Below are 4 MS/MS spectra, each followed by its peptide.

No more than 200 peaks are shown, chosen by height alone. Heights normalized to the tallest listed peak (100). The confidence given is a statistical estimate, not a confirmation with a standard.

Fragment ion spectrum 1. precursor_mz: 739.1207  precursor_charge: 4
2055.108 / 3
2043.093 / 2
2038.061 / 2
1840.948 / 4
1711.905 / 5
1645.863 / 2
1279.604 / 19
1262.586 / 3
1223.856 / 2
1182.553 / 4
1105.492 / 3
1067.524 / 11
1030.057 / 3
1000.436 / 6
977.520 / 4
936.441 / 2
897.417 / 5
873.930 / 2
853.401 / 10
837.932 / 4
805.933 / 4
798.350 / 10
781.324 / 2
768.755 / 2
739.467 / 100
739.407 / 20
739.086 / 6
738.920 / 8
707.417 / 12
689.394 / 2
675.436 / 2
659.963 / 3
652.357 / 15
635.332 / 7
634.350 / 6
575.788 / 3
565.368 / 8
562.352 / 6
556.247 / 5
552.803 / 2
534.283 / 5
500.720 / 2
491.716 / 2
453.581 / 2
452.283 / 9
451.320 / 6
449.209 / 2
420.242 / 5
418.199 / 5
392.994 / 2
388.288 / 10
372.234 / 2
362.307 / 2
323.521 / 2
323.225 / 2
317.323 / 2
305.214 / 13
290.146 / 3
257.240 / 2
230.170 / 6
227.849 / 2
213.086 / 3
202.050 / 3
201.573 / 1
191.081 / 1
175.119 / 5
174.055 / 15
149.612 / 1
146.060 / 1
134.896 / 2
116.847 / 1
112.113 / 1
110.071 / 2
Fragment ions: 175.12 = y1 | 290.15 = y2 | 556.25 = y4 | 798.35 = y6 | 897.42 = y7 | 449.21 = y7 2+ | 1067.52 = y9 | 1182.55 = y10 | 1279.60 = y11 | 1711.91 = y12 | 1840.95 = y13 | 977.52 = y14 2+ | 420.24 = b1 | 534.28 = b2 | 635.33 = b3 | 853.40 = b4 | 1000.44 = b5 | 837.93 = b8 2+ | 781.32 = y6-NH3 | 1262.59 = y11-NH3 | 936.44 = b5-CH4SO | 675.44 = internal-LEK[TMTpro] | 110.07 = imm(H) | 305.21 = tag ion
Hits:
- [TMTpro]-DNTW[Dioxidation]M[Oxidation]LEK[TMTpro]PDGLVNQHEDR - probable
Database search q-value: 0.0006
Taxon: Mus musculus

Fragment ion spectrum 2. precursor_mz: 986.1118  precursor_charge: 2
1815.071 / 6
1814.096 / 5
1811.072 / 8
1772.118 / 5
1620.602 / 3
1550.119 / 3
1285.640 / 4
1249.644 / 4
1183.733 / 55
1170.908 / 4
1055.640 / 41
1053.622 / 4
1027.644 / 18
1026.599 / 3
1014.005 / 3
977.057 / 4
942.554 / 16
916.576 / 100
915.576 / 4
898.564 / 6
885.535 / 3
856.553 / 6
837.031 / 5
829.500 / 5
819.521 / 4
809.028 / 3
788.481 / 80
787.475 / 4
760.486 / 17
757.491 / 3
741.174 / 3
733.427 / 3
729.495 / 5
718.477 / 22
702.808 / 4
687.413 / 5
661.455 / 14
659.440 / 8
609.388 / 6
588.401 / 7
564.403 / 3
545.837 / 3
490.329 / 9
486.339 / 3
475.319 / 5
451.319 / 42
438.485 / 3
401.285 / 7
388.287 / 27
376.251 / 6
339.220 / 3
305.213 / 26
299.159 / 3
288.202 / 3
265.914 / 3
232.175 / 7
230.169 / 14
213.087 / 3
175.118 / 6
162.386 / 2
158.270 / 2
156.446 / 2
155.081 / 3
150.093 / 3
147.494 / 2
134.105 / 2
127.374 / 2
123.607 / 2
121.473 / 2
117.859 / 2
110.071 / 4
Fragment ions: 451.32 = y1 | 564.40 = y2 | 661.46 = y3 | 718.48 = y4 | 819.52 = y5 | 916.58 = y6 | 1183.73 = y9 | 788.48 = b4 | 885.54 = b5 | 942.55 = b6 | 1055.64 = b7 | 898.56 = y6-H2O | 760.49 = a4 | 1027.64 = a7 | 155.08 = internal-PG | 305.21 = tag ion
Hits:
- [TMTpro]-VVGK[Succinyl]PGIPTGPIK[TMTpro] - probable
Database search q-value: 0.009
Taxon: Mus musculus

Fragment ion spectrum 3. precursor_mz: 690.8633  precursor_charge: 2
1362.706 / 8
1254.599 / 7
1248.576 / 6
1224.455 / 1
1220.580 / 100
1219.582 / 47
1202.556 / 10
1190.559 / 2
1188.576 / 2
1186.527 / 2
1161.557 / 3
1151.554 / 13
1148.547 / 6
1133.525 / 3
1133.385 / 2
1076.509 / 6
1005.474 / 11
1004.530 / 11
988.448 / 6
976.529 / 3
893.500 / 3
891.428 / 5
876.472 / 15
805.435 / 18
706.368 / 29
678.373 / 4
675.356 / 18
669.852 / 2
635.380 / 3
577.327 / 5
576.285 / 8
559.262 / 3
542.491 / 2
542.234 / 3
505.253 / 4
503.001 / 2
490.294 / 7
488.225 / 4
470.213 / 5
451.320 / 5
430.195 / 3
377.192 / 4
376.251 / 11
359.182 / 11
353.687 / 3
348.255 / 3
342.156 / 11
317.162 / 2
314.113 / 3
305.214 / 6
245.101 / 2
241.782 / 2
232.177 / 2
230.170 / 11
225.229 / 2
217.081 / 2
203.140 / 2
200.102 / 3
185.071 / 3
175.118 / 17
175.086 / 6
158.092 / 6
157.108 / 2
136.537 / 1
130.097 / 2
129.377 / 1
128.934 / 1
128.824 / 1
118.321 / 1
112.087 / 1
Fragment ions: 175.12 = y1 | 377.19 = y2 | 505.25 = y3 | 576.29 = y4 | 675.36 = y5 | 891.43 = y7 | 1005.47 = y8 | 376.25 = b1 | 490.29 = b2 | 577.33 = b3 | 706.37 = b4 | 805.44 = b5 | 876.47 = b6 | 1004.53 = b7 | 157.11 = y1-H2O | 158.09 = y1-NH3 | 359.18 = y2-H2O | 488.23 = y3-NH3 | 559.26 = y4-NH3 | 988.45 = y8-NH3 | 348.26 = a1 | 678.37 = a4 | 430.20 = internal-NSEV | 112.09 = imm(R-NH3) | 305.21 = tag ion
Hits:
- [TMTpro]-ANSEVAQW[Oxidation]R - probable
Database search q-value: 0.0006

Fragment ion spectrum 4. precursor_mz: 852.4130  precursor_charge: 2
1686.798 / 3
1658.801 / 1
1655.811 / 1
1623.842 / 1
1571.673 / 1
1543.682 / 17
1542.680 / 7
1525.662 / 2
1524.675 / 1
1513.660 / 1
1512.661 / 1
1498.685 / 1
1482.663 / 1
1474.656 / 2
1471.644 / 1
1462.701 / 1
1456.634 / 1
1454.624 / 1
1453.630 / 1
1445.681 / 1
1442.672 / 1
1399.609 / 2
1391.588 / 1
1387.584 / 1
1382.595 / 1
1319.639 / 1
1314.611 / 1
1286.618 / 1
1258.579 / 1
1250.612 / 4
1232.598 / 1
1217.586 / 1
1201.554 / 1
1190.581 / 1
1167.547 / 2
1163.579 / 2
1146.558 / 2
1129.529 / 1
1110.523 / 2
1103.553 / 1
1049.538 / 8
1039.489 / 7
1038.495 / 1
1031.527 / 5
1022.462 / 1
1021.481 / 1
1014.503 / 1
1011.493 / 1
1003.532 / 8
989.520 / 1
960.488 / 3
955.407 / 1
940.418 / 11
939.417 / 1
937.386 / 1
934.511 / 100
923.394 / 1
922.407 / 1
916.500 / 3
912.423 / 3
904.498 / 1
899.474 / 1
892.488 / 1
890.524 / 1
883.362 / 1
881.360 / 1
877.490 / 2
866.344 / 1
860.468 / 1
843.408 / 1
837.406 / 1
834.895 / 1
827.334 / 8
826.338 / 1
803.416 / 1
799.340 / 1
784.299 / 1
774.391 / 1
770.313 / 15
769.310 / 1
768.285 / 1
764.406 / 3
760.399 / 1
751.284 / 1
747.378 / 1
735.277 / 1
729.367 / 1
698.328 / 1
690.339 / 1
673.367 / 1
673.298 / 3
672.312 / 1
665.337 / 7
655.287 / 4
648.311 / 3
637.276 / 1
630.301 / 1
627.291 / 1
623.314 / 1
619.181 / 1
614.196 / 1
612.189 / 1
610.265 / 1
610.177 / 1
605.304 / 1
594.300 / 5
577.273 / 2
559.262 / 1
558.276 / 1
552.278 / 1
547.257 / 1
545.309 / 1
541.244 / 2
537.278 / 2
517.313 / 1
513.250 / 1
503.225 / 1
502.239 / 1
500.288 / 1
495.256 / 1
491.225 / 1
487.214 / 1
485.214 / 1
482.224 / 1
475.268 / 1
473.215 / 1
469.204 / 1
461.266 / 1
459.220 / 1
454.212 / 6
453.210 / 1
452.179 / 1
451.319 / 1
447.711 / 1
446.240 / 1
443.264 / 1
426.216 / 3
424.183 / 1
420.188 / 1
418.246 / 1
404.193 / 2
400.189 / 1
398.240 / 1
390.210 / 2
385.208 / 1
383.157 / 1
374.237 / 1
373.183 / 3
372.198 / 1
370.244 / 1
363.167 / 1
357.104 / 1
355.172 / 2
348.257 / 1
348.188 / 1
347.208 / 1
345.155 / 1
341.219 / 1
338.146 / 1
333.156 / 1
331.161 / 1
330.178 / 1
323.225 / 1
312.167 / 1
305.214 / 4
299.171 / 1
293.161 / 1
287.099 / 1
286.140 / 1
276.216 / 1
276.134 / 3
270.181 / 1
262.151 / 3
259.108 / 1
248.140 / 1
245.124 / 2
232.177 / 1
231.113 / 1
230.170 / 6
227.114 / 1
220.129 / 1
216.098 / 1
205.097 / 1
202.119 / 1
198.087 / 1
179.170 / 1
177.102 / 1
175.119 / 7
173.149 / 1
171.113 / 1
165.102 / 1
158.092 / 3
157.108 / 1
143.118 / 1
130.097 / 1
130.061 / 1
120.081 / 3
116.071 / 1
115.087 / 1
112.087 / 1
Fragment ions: 175.12 = y1 | 262.15 = y2 | 390.21 = y3 | 537.28 = y4 | 594.30 = y5 | 665.34 = y6 | 764.41 = y7 | 877.49 = y8 | 934.51 = y9 | 1049.54 = y10 | 1163.58 = y11 | 1250.61 = y12 | 454.21 = b1 | 541.24 = b2 | 655.29 = b3 | 770.31 = b4 | 827.33 = b5 | 940.42 = b6 | 1039.49 = b7 | 1110.52 = b8 | 1167.55 = b9 | 1314.61 = b10 | 1442.67 = b11 | 157.11 = y1-H2O | 158.09 = y1-NH3 | 245.12 = y2-NH3 | 372.20 = y3-H2O | 373.18 = y3-NH3 | 577.27 = y5-NH3 | 648.31 = y6-NH3 | 747.38 = y7-NH3 | 860.47 = y8-NH3 | 916.50 = y9-H2O | 1031.53 = y10-H2O | 1146.56 = y11-NH3 | 1232.60 = y12-H2O | 637.28 = b3-H2O | 922.41 = b6-H2O | 923.39 = b6-NH3 | 1021.48 = b7-H2O | 1022.46 = b7-NH3 | 426.22 = a1 | 513.25 = a2 | 627.29 = a3 | 799.34 = a5 | 912.42 = a6 | 1011.49 = a7 | 1286.62 = a10 | 843.41 = precursor-H2O 2+ | 143.12 = internal-GL-CO | 171.11 = internal-GL | 177.10 = internal-GF-CO | 198.09 = internal-QS-H2O | 205.10 = internal-GF | 216.10 = internal-QS | 248.14 = internal-FQ-CO | 270.18 = internal-GLV | 276.13 = internal-FQ | 286.14 = internal-N[+0.9840]GL | 287.10 = internal-NN[+0.9840]G | 333.16 = internal-GFQ | 341.22 = internal-GLVA | 345.16 = internal-FQS-H2O | 363.17 = internal-FQS | 385.21 = internal-N[+0.9840]GLV | 404.19 = internal-AGFQ | 420.19 = internal-GFQS | 112.09 = imm(R-NH3) | 120.08 = imm(F) | 305.21 = tag ion
Hits:
- [+304.2071]-C[+45.9877]SNN[+0.9840]GLVAGFQSR - probable
Taxon: Mus musculus

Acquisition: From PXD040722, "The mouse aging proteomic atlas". In terms of species, the sample is from Mus musculus. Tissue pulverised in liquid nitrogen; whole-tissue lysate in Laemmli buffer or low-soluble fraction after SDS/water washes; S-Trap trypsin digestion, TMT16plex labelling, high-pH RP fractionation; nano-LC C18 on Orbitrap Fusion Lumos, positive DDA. The sample was digested using trypsin. The spectra were recorded on Orbitrap Fusion Lumos.